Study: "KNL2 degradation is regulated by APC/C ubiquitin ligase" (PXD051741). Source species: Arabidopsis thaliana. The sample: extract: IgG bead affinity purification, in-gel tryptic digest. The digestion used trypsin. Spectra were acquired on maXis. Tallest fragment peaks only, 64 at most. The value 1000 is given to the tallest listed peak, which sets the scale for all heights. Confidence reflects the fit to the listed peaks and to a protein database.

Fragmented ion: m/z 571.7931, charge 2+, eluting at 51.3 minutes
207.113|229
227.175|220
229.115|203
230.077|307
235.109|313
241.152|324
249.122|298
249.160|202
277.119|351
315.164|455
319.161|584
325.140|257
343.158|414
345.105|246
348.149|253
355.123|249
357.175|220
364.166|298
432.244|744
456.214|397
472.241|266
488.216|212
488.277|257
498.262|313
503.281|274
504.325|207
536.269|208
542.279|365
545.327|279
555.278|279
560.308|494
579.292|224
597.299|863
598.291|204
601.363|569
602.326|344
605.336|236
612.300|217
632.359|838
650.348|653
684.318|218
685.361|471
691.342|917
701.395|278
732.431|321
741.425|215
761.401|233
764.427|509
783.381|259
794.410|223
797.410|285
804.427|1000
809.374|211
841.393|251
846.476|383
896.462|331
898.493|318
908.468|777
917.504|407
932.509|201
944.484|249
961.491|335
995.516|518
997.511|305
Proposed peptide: FSFESLADVK
Conf.: 90%
Intensity explained: 16%
Order taken from the database: F1-S2, A7-K10
Labelled peaks: 632.359 -> y6+; 908.468 -> y8+; 432.244 -> y4+; 235.109 -> b2+; 364.166 -> b3-H2O+; 545.327 -> y5+; 761.401 -> y7+; 207.113 -> a2+